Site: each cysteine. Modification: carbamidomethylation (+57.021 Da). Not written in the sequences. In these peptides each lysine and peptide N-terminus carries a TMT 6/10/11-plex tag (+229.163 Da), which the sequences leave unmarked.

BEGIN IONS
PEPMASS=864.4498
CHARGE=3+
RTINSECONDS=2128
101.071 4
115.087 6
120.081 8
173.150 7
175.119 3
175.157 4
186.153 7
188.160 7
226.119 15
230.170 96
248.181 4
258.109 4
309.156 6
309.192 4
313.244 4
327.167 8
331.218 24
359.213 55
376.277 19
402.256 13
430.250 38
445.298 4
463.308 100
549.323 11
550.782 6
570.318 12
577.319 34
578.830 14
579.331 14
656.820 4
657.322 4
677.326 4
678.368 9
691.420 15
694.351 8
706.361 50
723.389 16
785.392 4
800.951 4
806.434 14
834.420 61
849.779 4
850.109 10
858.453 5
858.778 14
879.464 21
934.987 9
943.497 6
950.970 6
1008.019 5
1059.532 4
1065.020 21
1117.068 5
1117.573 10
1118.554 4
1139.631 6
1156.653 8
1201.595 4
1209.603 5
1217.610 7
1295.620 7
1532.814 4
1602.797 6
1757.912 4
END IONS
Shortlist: {"EAFEQPQTSSTPPRDLDSK": "confident"}
Share of listed intensity explained: 83% | Measured neutral mass: 2590.328 Da
Fragment annotation: 101.071 is immonium Q | 120.081 is immonium F | 226.119 is internal-QP | 230.170 is tag ion | 258.109 is internal-EQ | 309.156 is internal-PQT-18 | 327.167 is internal-PQT | 331.218 is a1 | 359.213 is b1 | 376.277 is y1 | 402.256 is a2 | 430.250 is b2 | 445.298 is y2-18 | 463.308 is y2 | 549.323 is a3 | 570.318 is y8-17^2 | 577.319 is b3 | 578.830 is y8^2 | 579.331 is y8^2 isotope | 678.368 is a4 | 691.420 is y4 | 694.351 is internal-PPRDLD | 706.361 is b4 | 834.420 is b5 | 858.453 is prec-18^3 | 858.778 is prec-17^3 | 879.464 is y14^2 | 934.987 is y15-17^2 | 943.497 is y15^2 | 950.970 is b15^2 | 1008.019 is y16^2 | 1059.532 is b7 | 1065.020 is b17^2 | 1117.068 is y18^2 | 1117.573 is y18^2 isotope | 1139.631 is y8-17 | 1156.653 is y8 | 1532.814 is y12 | 1757.912 is y14

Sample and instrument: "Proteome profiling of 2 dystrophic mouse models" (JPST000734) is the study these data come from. The sample under study is from Mus musculus. Sample details: strain: C57BL/6 background; material: tibialis anterior muscle; health: mixed: healthy and Duchenne muscular dystrophy models; time: 16 weeks of age; multiplexed genotypes: wild type, mdx, mdx52 (3 mice each); fraction: IEF fraction 34. Protein cleavage by trypsin. Peptides were fragmented with HCD and the spectra were recorded on Q Exactive.